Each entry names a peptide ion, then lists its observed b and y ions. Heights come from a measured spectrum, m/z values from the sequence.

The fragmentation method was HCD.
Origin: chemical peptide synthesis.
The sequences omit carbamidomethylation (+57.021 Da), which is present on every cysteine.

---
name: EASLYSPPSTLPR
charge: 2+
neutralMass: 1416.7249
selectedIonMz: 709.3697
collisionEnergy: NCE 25
msms:
  201.087: 40  # b2
  272.172: 90  # y2
  288.119: 140  # b3
  384.224: 170  # y7 2+
  385.256: 20  # y3
  401.203: 90  # b4
  427.740: 20  # y8 2+
  509.272: 20  # y9 2+
  564.266: 80  # b5
  573.336: 10  # y5
  609.330: 20  # y11 2+
  651.298: 60  # b6
  670.388: 70  # y6
  767.441: 999  # y7
  854.473: 879  # y8
  1017.536: 549  # y9
  1130.620: 70  # y10
  1146.568: 10  # b11
  1217.652: 40  # y11

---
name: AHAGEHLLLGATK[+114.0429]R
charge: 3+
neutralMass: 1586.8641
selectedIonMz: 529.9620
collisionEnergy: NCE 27
msms:
  175.119: 40  # y1
  209.103: 260  # b2
  280.140: 50  # b3
  302.135: 310  # b6 2+
  358.677: 779  # b7 2+
  380.227: 50  # y6 2+
  415.219: 699  # b8 2+
  417.257: 30  # y2
  436.769: 30  # y7 2+
  466.204: 40  # b5
  471.761: 230  # b9 2+
  493.311: 10  # y8 2+
  500.272: 90  # b10 2+
  518.305: 130  # y3
  535.791: 20  # b11 2+
  561.841: 40  # y9 2+
  586.315: 10  # b12 2+
  589.342: 140  # y4
  603.263: 380  # b6
  646.363: 999  # y5
  654.873: 70  # y11 2+
  690.391: 440  # y12 2+
  716.347: 150  # b7
  759.447: 739  # y6
  829.432: 80  # b8
  872.531: 330  # y7
  985.615: 50  # y8

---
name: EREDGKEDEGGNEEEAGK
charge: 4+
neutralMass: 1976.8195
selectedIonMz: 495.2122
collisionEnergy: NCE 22
msms:
  147.113: 50  # y1
  202.611: 30  # y4 2+
  204.134: 290  # y2
  275.171: 509  # y3
  331.653: 80  # y6 2+
  363.488: 30  # b9 3+
  382.495: 100  # b10 3+
  388.675: 140  # y7 2+
  401.502: 60  # b11 3+
  404.214: 999  # y4
  422.693: 30  # b7 2+
  439.516: 50  # b12 3+
  480.207: 170  # b8 2+
  482.531: 260  # b13 3+
  483.543: 30  # y14 3+
  525.545: 30  # b14 3+
  530.221: 100  # b4
  533.257: 779  # y5
  544.728: 250  # b9 2+
  573.239: 330  # b10 2+
  587.242: 50  # b5
  601.750: 639  # b11 2+
  658.771: 789  # b12 2+
  662.299: 360  # y6
  723.292: 579  # b13 2+
  776.342: 60  # y7
  787.814: 120  # b14 2+
  852.335: 60  # b15 2+

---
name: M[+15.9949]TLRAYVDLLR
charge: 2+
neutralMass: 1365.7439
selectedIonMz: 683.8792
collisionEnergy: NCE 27
msms:
  175.119: 330  # y1
  249.090: 10  # b2
  288.203: 20  # y2
  401.287: 999  # y3
  425.245: 100  # y7 2+
  483.739: 50  # b8 2+
  516.314: 20  # y4
  518.276: 20  # b4
  540.281: 20  # b9 2+
  559.838: 20  # y9 2+
  589.313: 10  # b5
  610.362: 20  # y10 2+
  615.382: 40  # y5
  778.446: 50  # y6
  849.483: 80  # y7
  851.444: 10  # b7
  966.471: 689  # b8
  1079.555: 80  # b9
  1192.639: 130  # b10

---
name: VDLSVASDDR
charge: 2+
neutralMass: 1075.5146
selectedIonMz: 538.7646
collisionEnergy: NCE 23
msms:
  175.119: 30  # y1
  215.103: 330  # b2
  290.146: 80  # y2
  328.187: 230  # b3
  331.659: 20  # y6 2+
  405.173: 60  # y3
  415.219: 210  # b4
  431.717: 250  # y8 2+
  489.230: 20  # y9 2+
  492.205: 320  # y4
  514.287: 120  # b5
  563.242: 999  # y5
  585.324: 50  # b6
  662.310: 410  # y6
  749.342: 559  # y7
  862.427: 250  # y8
  977.453: 110  # y9

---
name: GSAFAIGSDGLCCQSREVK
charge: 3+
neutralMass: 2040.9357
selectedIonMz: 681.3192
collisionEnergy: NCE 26
msms:
  145.061: 20  # b2
  147.113: 20  # y1
  216.098: 50  # b3
  246.181: 30  # y2
  363.166: 40  # b4
  434.203: 110  # b5
  547.287: 40  # b6
  618.795: 90  # y10 2+
  676.308: 40  # y11 2+
  719.824: 130  # y12 2+
  748.335: 999  # y13 2+
  804.877: 839  # y14 2+
  840.396: 769  # y15 2+
  913.930: 310  # y16 2+
  949.448: 80  # y17 2+

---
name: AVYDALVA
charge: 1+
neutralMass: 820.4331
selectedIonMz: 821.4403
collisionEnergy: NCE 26
msms:
  171.113: 10  # b2
  334.176: 10  # b3
  373.245: 10  # y4
  449.203: 90  # b4
  520.240: 350  # b5
  633.324: 999  # b6
  651.335: 20  # y6
  732.393: 629  # b7

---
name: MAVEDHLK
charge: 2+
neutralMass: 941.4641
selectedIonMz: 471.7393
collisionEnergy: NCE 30
msms:
  147.113: 200  # y1
  203.085: 619  # b2
  260.197: 100  # y2
  302.153: 50  # b3
  370.701: 140  # y6 2+
  397.256: 230  # y3
  406.219: 110  # y7 2+
  512.283: 190  # y4
  641.325: 539  # y5
  740.394: 999  # y6
  811.431: 859  # y7

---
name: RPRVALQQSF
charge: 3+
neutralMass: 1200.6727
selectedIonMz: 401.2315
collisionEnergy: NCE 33
msms:
  166.086: 739  # y1
  205.635: 50  # b3 2+
  253.118: 160  # y2
  254.161: 30  # b2
  255.169: 20  # b4 2+
  290.688: 200  # b5 2+
  347.230: 539  # b6 2+
  411.259: 999  # b7 2+
  475.288: 509  # b8 2+
  518.804: 50  # b9 2+
  580.368: 30  # b5
  693.452: 60  # b6
  821.510: 70  # b7

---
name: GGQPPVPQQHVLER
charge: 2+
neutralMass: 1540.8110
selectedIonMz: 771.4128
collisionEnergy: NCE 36
msms:
  115.050: 80  # b2
  175.119: 130  # y1
  243.109: 110  # b3
  304.162: 10  # y2
  340.162: 50  # b4
  417.246: 50  # y3
  503.775: 260  # y8 2+
  516.314: 20  # y4
  536.283: 40  # b6
  553.309: 20  # y9 2+
  601.836: 50  # y10 2+
  650.362: 609  # y11 2+
  653.373: 90  # y5
  781.432: 70  # y6
  909.490: 50  # y7
  1006.543: 999  # y8
  1105.611: 70  # y9
  1202.664: 310  # y10
  1299.717: 210  # y11

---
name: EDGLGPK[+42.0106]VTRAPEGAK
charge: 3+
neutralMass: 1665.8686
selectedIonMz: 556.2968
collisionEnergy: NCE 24
msms:
  245.077: 30  # b2
  302.098: 20  # b3
  415.230: 10  # y8 2+
  464.764: 30  # y9 2+
  598.343: 400  # y11 2+
  626.854: 999  # y12 2+
  683.396: 40  # y13 2+
  711.907: 210  # y14 2+
  769.420: 30  # y15 2+

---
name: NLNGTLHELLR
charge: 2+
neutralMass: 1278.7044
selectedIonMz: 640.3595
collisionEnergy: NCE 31
msms:
  175.119: 210  # y1
  228.134: 390  # b2
  288.203: 80  # y2
  334.198: 70  # y5 2+
  342.177: 80  # b3
  390.740: 30  # y6 2+
  399.199: 30  # b4
  401.287: 130  # y3
  441.264: 50  # y7 2+
  469.775: 120  # y8 2+
  500.246: 30  # b5
  526.796: 460  # y9 2+
  530.330: 250  # y4
  583.338: 200  # y10 2+
  667.389: 509  # y5
  750.389: 30  # b7
  780.473: 310  # y6
  879.432: 30  # b8
  881.520: 160  # y7
  938.542: 569  # y8
  992.516: 40  # b9
  1052.585: 999  # y9
  1105.600: 30  # b10
  1165.669: 20  # y10

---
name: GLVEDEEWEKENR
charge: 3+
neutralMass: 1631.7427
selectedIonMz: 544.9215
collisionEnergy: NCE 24
msms:
  171.113: 170  # b2
  270.181: 60  # b3
  289.162: 30  # y2
  399.224: 10  # b4
  418.204: 10  # y3
  431.214: 20  # y6 2+
  495.736: 20  # y7 2+
  546.299: 20  # y4
  560.257: 70  # y8 2+
  617.770: 340  # y9 2+
  675.342: 20  # y5
  682.292: 819  # y10 2+
  731.826: 999  # y11 2+
  861.421: 20  # y6

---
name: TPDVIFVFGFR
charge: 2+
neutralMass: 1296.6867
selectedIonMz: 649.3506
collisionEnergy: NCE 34
msms:
  175.119: 90  # y1
  199.108: 180  # b2
  314.135: 639  # b3
  322.187: 20  # y2
  379.209: 110  # y3
  413.203: 390  # b4
  526.287: 330  # b5
  598.827: 90  # y10 2+
  625.346: 320  # y5
  673.356: 20  # b6
  772.414: 999  # y6
  885.498: 809  # y7
  984.567: 240  # y8
  1099.594: 330  # y9
  1196.646: 40  # y10